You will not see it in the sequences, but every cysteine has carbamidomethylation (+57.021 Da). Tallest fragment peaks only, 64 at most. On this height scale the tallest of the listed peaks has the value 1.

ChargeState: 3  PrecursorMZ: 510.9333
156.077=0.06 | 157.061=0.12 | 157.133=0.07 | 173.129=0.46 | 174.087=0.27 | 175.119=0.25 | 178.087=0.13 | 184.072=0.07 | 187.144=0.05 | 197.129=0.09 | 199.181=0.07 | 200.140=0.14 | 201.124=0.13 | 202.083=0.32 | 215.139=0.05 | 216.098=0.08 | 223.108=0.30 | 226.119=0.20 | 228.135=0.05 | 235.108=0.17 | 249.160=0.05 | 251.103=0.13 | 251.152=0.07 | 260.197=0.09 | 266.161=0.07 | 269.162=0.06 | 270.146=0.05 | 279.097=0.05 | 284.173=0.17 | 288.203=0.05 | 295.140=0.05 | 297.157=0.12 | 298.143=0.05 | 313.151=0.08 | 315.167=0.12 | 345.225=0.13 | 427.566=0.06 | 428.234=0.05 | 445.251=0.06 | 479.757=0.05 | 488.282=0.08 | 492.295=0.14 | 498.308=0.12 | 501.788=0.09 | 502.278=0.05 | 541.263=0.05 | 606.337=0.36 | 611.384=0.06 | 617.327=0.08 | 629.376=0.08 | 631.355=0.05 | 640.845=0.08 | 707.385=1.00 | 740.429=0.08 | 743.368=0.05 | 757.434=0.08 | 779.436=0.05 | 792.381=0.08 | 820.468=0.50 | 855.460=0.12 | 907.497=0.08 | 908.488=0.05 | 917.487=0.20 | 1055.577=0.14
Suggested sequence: YSPQSIDELTIHK
Match confidence: fairly confident, 90%
PTMs: none
Calculated monoisotopic mass: 1529.7726 Da
Precursor error: +3.6 ppm
Share of listed intensity explained: 17%
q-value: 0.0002
Precursor neutral mass: 1529.778 Da
What each peak is: 223.11: a2; 251.10: b2; 266.16: y2-H2O; 284.17: y2; 427.57: y11^3; 428.23: y7^2; 498.31: y4; 611.38: y5; 640.85: y11^2; 740.43: y6; 855.46: y7; 1055.58: y9

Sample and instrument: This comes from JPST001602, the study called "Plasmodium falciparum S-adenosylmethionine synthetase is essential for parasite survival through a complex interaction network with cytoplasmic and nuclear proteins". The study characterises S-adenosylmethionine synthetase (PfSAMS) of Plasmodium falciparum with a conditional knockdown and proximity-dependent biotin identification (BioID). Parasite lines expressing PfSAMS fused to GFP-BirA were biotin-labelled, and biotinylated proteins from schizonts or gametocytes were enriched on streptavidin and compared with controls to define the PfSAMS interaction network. Enzyme: trypsin. MS2 fragmentation method: HCD.